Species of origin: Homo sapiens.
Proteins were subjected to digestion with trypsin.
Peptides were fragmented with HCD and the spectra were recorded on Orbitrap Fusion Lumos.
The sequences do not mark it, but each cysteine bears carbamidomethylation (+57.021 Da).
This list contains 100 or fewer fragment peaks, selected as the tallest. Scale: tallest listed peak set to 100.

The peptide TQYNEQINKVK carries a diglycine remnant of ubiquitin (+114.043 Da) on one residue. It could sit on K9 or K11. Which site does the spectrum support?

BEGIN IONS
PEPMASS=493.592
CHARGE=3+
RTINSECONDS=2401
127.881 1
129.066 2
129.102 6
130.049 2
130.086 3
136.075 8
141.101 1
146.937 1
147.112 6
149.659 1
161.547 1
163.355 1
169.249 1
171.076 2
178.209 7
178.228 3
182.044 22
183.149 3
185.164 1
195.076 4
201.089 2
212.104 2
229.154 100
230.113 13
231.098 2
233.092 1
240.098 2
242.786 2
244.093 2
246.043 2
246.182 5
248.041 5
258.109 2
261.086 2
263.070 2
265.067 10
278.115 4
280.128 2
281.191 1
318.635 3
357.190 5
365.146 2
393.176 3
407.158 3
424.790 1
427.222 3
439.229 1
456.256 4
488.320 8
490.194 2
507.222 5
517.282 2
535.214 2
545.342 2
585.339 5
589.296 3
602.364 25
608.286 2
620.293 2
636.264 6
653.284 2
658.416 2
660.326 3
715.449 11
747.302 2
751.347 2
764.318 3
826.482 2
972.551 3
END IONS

K9 fits y1 at 147.112 and y2 at 246.182; the alternative, K11, fails to. Answer: K9 (TQYNEQINK[+114.0429]VK).

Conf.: confident, 99%
Peaks accounted for: y2-NH3 229.15 | y4 602.36 | b2 230.11 | y5 715.45 | Y immonium 136.08 | y3 488.32 | y1-H2O 129.10 | y1 147.11 | b5 636.26 | b4 507.22 | internal NK[+114.0429] 357.19 | y4-NH3 585.34 | y2 246.18 | internal NK[+114.0429]V 456.26 | internal YN 278.12 | internal YNE 407.16 | b3 393.18 | y7 972.55 | b6 764.32 | y1-NH3 130.09 | internal EQ-H2O 240.10 | b2-H2O 212.10 | b9-H2O 2+ 608.29 | internal QYNE 535.21 | internal NE 244.09 | y6-NH3 826.48 | internal EQ 258.11 | b4-NH3 490.19 | b6-NH3 747.30